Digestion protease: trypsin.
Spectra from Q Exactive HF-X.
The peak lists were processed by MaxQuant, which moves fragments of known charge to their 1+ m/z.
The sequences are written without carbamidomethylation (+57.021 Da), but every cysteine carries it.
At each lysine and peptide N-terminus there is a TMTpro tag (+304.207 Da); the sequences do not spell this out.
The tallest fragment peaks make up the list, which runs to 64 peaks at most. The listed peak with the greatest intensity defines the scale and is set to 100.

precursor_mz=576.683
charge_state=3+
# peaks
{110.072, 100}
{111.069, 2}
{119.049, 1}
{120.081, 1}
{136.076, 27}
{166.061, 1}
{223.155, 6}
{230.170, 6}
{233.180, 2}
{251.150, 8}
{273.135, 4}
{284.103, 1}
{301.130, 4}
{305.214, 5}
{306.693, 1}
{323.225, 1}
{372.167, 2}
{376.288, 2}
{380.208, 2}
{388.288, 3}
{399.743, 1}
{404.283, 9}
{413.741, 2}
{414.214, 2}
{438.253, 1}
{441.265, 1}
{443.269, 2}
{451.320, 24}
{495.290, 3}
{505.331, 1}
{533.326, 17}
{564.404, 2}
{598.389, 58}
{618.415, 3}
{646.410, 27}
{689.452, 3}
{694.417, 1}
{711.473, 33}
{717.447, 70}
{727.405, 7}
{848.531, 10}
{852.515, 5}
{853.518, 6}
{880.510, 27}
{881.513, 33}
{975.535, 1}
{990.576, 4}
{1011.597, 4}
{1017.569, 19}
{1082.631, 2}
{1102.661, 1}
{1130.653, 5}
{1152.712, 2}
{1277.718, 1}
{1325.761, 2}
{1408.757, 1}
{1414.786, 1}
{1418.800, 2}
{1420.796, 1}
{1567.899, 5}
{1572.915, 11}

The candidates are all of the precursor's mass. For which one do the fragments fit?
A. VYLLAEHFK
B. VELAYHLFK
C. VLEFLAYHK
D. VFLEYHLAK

It is B, VELAYHLFK.

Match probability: 99%
Fragment matches:
| m/z | ion |
|---|---|
| 110.072 | immonium H |
| 717.447 | b4+ |
| 598.389 | y2+ |
| 711.473 | y3+ |
| 880.510 | b5+ |
| 136.076 | immonium Y |
| 646.410 | b3+ |
| 451.320 | y1+ |
| 1017.569 | b6+ |
| 533.326 | b2+ |
| 848.531 | y4+ |
| 404.283 | b1+ |
| 251.150 | int HL |
| 223.155 | int HL-CO |
| 305.214 | whole tag |
| 852.515 | a5+ |
| 1130.653 | b7+ |
| 301.130 | int YH |
| 273.135 | int YH-CO |
| 1011.597 | y5+ |
| 689.452 | a4+ |
| 618.415 | a3+ |
| 376.288 | a1+ |
| 414.214 | int YHL |
| 1082.631 | y6+ |
| 372.167 | int AYH |
| 505.331 | a2+ |
| 1102.661 | a7+ |
| 1277.718 | b8+ |
| 120.081 | immonium F |